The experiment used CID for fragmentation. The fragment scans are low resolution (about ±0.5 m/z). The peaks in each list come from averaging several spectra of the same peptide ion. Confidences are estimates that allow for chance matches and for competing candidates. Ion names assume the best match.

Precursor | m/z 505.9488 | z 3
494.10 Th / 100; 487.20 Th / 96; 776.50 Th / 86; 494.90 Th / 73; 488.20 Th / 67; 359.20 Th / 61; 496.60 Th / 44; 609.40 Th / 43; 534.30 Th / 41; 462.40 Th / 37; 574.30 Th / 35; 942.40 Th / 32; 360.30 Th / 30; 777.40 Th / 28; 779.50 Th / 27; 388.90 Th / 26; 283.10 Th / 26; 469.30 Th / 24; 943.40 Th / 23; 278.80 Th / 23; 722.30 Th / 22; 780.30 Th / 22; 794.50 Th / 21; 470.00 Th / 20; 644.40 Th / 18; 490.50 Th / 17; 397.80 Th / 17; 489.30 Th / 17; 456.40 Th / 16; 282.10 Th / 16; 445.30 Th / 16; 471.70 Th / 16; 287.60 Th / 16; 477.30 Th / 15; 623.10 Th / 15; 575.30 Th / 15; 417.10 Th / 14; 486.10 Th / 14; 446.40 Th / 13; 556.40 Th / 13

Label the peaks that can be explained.
359.20 is y_3, 397.80 is y_7++, 445.30 is y_8-H2O++, 469.30 is y_4-H2O, 471.70 is b_8++, 487.20 is y_4, 574.30 is y_5, 575.30 is y_5 M+1, 609.40 is b_5, 623.10 is b_11++, 644.40 is y_11-H2O++, 779.50 is b_7, 794.50 is y_7, 942.40 is b_8, 943.40 is b_8 M+1

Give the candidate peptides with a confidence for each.
LPLWVIGYSQSPR - near certain

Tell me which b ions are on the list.
b5, b7, b8 and b11.

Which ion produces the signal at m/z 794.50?
Peak at m/z 794.50, assigned y_7: the last 7 residues (GYSQSPR), charge 1+.